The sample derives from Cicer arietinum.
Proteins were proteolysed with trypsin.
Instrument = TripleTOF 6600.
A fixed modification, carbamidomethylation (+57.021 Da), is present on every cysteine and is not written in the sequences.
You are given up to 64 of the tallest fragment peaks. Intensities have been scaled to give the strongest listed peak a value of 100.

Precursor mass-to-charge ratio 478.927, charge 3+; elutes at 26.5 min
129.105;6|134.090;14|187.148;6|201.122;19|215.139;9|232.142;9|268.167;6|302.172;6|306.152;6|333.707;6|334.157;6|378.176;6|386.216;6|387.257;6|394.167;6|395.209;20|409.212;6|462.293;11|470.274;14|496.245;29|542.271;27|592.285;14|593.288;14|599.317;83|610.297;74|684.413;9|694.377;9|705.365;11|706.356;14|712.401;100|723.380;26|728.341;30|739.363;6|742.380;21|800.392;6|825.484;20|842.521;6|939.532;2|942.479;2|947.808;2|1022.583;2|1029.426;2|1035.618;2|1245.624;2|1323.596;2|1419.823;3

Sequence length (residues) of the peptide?
Residues: 12.

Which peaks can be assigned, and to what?
m/z 712.40: b6
m/z 599.32: b5
m/z 610.30: y5
m/z 723.38: y6
m/z 395.21: y3
m/z 825.48: b7
m/z 470.27: b4
m/z 592.29: y5-H2O
m/z 706.36: y6-NH3
m/z 705.37: y6-H2O
m/z 232.14: y2
m/z 378.18: y3-NH3
m/z 939.53: b8

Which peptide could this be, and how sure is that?
RVVDEIINTYGR - 99%